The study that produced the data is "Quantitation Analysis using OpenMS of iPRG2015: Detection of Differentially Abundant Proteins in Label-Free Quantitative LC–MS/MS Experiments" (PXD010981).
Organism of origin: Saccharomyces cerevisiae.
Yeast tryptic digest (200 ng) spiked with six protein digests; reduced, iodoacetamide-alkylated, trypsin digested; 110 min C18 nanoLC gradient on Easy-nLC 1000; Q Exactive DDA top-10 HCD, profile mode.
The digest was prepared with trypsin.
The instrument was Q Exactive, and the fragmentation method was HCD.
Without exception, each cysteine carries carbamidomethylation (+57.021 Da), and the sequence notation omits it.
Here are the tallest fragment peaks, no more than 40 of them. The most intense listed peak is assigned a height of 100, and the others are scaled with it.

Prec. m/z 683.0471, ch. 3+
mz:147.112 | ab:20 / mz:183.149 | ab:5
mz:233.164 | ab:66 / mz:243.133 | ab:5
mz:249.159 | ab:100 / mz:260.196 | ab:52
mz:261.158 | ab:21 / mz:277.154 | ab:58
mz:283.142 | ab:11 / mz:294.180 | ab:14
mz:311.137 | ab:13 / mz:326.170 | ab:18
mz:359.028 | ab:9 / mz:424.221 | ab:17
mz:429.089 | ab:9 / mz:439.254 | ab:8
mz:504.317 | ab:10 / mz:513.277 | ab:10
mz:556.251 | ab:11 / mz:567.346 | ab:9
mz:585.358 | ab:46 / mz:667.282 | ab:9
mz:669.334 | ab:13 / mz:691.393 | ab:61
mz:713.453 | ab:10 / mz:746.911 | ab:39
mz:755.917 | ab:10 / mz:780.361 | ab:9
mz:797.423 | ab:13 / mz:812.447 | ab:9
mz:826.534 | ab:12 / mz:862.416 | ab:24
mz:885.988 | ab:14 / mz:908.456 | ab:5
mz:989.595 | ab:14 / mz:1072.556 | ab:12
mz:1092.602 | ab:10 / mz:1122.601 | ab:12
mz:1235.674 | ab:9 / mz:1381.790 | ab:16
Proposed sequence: LYFIEPTGHYLKPLDLK, probability 99%
Molecular formula: C100H151N21O25
Intensity explained: 79%
Cleavages seen: 10 of 16
Protein: Cell division control protein 3 (CDC3, P32457)
Protein's organism: Saccharomyces cerevisiae
Precursor neutral mass: 2046.119 Da
Fragment annotation:
147.11,y1
260.20,y2
585.36,y5
713.45,y6
826.53,y7
989.60,y8
1381.79,y12
691.39,y12++
755.92,y13++
885.99,y15++
277.15,b2
424.22,b3
567.35,y5-H2O
746.91,y13-H2O++
249.16,a2
233.16,internal FI-CO
243.13,internal IE
261.16,internal FI
283.14,internal YF-CO
311.14,internal YF
326.17,internal PLD
439.25,internal PLDL
556.25,internal PTGHY
669.33,internal PTGHYL